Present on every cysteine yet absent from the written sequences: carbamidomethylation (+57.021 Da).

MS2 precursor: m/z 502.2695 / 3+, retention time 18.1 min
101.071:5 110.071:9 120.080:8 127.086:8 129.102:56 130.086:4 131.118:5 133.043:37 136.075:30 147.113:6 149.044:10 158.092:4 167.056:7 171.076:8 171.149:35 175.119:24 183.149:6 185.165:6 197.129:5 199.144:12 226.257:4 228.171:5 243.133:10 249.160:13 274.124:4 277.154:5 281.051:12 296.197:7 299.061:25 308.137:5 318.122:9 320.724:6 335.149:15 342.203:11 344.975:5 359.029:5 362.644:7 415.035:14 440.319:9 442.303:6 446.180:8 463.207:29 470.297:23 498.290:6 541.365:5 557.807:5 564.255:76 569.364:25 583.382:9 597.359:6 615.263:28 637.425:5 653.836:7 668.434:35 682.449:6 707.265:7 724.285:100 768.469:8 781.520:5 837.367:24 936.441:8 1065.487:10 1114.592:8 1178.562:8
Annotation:
101.07 → imm Q
133.04 → imm C(cam)
158.09 → y1-NH3
171.15 → a2
175.12 → y1
199.14 → b2
228.17 → internal-VK
243.13 → internal-LE
274.12 → internal-LC
318.12 → y2-NH3
335.15 → y2
342.20 → internal-LEV
362.64 → y5^2
440.32 → b4
446.18 → y3-NH3
463.21 → y3
470.30 → internal-VKLE
564.26 → y4
569.36 → b5
653.84 → y10^2
668.43 → b6
707.27 → y5-NH3
724.29 → y5
781.52 → b7
837.37 → y6
936.44 → y7
1065.49 → y8
1178.56 → y9
Possible peptides:
1) VVKLEVLCTQCR, probability 99%
Theoretical neutral mass: 1503.7902 Da; Intensity explained: 60%; Bond coverage: 10 of 11

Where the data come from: For digestion, trypsin was used. The experiment used Orbitrap Exploris 480 as its mass spectrometer.